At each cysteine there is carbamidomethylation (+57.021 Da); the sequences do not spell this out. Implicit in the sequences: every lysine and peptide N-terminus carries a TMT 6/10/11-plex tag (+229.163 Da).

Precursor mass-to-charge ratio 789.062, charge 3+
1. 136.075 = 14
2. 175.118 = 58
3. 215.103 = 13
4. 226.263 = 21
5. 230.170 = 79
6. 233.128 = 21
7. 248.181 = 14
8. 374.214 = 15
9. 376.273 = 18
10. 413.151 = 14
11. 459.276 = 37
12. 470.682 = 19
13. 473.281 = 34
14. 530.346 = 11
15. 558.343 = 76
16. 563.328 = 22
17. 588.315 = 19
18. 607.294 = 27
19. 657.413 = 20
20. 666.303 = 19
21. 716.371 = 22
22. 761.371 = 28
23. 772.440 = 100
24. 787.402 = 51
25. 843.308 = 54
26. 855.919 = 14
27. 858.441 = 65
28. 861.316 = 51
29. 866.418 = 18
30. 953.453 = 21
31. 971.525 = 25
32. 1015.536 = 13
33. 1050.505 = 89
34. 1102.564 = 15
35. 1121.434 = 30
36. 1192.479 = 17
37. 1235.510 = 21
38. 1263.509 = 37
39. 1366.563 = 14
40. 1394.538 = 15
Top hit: GTAVVDLSGNGDPSSICTVMR, probability 0.90
Formula: C94[13C]4H166N27[15N]O35S2
Calculated monoisotopic mass: 2364.1616 Da
Explained intensity: 45%
Cleavages seen: 9 of 20
Protein: Probable arginine--tRNA ligase, mitochondrial (RARS2, Q5T160)
Residues: 295-315
Fragment assignments:
ion	m/z
y(1)	175.118
y(5)	666.303
y(7)	866.418
y(8)	953.453
y(9)	1050.505
b(3)	459.276
b(4)	558.343
b(5)	657.413
b(6)	772.440
y(6)-H2O	761.371
a(4)	530.346
cleaved tag	230.170

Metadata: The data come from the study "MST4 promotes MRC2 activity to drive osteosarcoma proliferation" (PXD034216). This one is from Homo sapiens. Experimental condition: strain: SaOS-2; material: osteosarcoma cells; tmt mix: MST4 overexpression and empty vector control, three replicates each. Protein digestion was performed with trypsin. These are HCD spectra acquired on Orbitrap Fusion.